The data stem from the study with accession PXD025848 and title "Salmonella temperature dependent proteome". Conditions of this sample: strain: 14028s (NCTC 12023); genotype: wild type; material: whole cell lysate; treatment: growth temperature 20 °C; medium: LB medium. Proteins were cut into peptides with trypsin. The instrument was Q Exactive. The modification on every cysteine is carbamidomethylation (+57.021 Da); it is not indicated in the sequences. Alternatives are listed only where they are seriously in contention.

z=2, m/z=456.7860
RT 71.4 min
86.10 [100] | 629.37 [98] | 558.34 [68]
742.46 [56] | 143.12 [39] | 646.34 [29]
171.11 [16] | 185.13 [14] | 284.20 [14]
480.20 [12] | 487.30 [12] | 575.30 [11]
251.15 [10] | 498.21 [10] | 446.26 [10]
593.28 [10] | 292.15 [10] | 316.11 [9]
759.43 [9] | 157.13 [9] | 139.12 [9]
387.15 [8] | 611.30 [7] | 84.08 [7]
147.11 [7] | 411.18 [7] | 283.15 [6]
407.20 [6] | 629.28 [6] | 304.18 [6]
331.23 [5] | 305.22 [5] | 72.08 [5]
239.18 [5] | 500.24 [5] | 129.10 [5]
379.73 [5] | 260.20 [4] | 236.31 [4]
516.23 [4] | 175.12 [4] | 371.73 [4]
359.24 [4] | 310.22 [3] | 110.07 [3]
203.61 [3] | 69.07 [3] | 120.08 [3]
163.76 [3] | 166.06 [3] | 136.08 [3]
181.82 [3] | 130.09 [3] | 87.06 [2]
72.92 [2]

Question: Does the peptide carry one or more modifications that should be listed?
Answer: Modifications to report: none.

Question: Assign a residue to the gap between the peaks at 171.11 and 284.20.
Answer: Spacing 113.09 -> leucine or isoleucine (L/I), residue mass 113.08.

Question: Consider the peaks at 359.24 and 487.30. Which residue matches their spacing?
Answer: Gap of 128.06 observed, consistent with residue mass 128.06 for glutamine (Q).

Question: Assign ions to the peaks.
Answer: y1 at 175.12 | y3 at 359.24 | y4 at 487.30 | y5 at 558.34 | y6 at 629.37 | y7 at 742.46 | y7^2 at 371.73 | b2 at 171.11 | b3 at 284.20 | a2 at 143.12 | LA-CO internal at 157.13 | LA internal at 185.13 | imm(L/I) at 86.10

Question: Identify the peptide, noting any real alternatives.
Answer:
  GILAAQIAR, probability 0.99
Another precursor seems to contribute: IHCSILAEDAIK [z=3] - y1 at 147.11 | b2 at 251.15 | y2 at 260.20 | y3 at 331.23 | y4 at 446.26 | b4 at 498.21 | y5 at 575.30 | b5 at 611.30 | y6 at 646.34 | y7 at 759.43